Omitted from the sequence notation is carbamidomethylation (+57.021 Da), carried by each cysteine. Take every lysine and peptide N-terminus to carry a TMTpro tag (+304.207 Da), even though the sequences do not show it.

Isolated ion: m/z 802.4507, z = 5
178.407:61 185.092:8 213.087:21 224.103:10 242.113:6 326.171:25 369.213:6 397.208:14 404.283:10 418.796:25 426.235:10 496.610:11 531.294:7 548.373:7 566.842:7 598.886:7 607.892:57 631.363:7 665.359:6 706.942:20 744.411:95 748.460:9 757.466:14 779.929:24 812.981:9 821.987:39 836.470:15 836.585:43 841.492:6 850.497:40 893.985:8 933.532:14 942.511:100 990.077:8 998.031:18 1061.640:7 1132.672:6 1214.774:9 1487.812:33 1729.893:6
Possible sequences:
- VKPPPSPTTEGPSLQPDLAPEEAAGTQRPK	0.99
Theoretical neutral mass: 4007.2149 Da | Error: +0.5 ppm | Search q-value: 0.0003 | Taxon: Homo sapiens | Order not shown by the fragments: P3-S6, P7-T8, P12-Q15, P20-E21, A24-R28, P29-K30
Fragment assignments:
int PS 185.092
int PD 213.087
int GPS-H2O 224.103
int GPS 242.113
int PDL 326.171
int PDLA 397.208
b1 404.283
b2(2+) 418.796
int PSLQ 426.235
y11(3+) 496.610
y2 548.373
y8(2+) 566.842
b6-H2O(2+) 598.886
b6(2+) 607.892
y9(2+) 631.363
b8(2+) 706.942
y11(2+) 744.411
b9-H2O(2+) 748.460
b9(2+) 757.466
y12(2+) 779.929
b10-H2O(2+) 812.981
b10(2+) 821.987
y13(2+) 836.470
b2 836.585
b11-H2O(2+) 841.492
b11(2+) 850.497
y14(2+) 893.985
b13-H2O(2+) 933.532
y15(2+) 942.511
b14-H2O(2+) 990.077
y16-NH3(2+) 998.031
y7 1061.640
y8 1132.672
b6 1214.774
y11 1487.812

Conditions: Organism(s): Homo sapiens. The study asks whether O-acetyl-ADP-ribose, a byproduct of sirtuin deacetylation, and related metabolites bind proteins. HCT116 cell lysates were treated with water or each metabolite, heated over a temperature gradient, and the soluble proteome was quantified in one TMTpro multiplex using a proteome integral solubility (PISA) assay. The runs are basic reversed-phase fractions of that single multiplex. Proteolysis: trypsin. The mass spectrometer used was Orbitrap Fusion Lumos, with HCD as the fragmentation method.